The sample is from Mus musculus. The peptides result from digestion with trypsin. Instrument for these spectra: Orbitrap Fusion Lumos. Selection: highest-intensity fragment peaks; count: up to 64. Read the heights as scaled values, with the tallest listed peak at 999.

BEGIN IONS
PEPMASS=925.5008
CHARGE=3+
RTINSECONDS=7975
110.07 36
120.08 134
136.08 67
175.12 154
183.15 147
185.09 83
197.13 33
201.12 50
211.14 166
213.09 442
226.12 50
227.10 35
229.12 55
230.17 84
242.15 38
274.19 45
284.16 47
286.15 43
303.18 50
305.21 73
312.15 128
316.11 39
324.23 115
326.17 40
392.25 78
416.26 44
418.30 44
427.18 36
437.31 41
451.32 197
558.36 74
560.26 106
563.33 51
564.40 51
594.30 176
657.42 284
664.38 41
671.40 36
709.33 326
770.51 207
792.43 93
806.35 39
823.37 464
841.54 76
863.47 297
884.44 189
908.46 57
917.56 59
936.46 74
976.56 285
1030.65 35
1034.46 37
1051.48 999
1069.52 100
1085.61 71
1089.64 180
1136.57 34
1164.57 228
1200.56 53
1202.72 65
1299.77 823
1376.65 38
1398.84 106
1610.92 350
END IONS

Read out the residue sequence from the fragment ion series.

The 3+ precursor at m/z 925.5008 corresponds to a neutral mass of 2773.481 Da.

y-ion series, C-terminus onward, starting at 19.018 (water plus a proton):
y1 175.12: +156.10 = R
y2 303.18: +128.06 = Q
y3 416.26: +113.08 = L/I
y4 563.33: +147.07 = F
y5 664.38: +101.05 = T
y6 792.43: +128.05 = Q
y7 863.47: +71.04 = A
y8 976.56: +113.09 = L/I
y9 1089.64: +113.08 = L/I
y10 1202.72: +113.08 = L/I
y11 1299.77: +97.05 = P
y12 1398.84: +99.07 = V
y14 1610.92: +212.08 = a gap (could be D + P, in either order)
MH+ - last y ion: 1163.57 = a gap that this step does not resolve

b ions: N-terminus first, starting mass one proton (1.007):
b1 392.25: +391.24 = S with the terminal +304.21
b3 594.30: +202.05 = a gap (could be D + S, in either order)
b4 709.33: +115.03 = D
b5 823.37: +114.04 = N
b6 936.46: +113.09 = L/I
b7 1051.48: +115.02 = D
b8 1164.57: +113.09 = L/I
b10 1376.65: +212.08 = a gap (could be D + P, in either order)

What the steps support is [TMTpro]-S[gap 202.05]DNLDL[gap 212.08]VPLLLAQTFLQR; they leave the rest open. Read L as L or I.

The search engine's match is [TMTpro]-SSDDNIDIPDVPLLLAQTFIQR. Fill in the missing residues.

202.05: SD, 202.059 by calculation
212.08: PD, 212.080 by calculation
Calculated mass 2773.482 Da; observed 2773.481 Da.

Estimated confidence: firm
Matched peaks: [(1051.48, "b7"), (1299.77, "y11"), (823.37, "b5"), (213.09, "int(PD)"), (1610.92, "y14"), (709.33, "b4"), (863.47, "y7"), (976.56, "y8"), (1164.57, "b8"), (1089.64, "y9"), (594.30, "b3"), (211.14, "int(IP)"), (175.12, "y1"), (183.15, "int(IP-CO)"), (120.08, "imm. F"), (312.15, "int(PDV)"), (324.23, "int(PLL)"), (1398.84, "y12"), (792.43, "y6"), (185.09, "int(PD-CO)"), (392.25, "b1"), (936.46, "b6"), (305.21, "cleaved tag"), (1202.72, "y10"), (908.46, "a6"), (229.12, "int(ID)"), (563.33, "y4"), (303.18, "y2"), (201.12, "int(ID-CO)"), (416.26, "y3"), (286.15, "y2-NH3"), (437.31, "int(PLLL)"), (664.38, "y5"), (326.17, "int(DIP)"), (806.35, "b5-NH3"), (1376.65, "b10"), (242.15, "int(IQ)"), (1034.46, "b7-NH3"), (1136.57, "a8"), (197.13, "int(VP)")]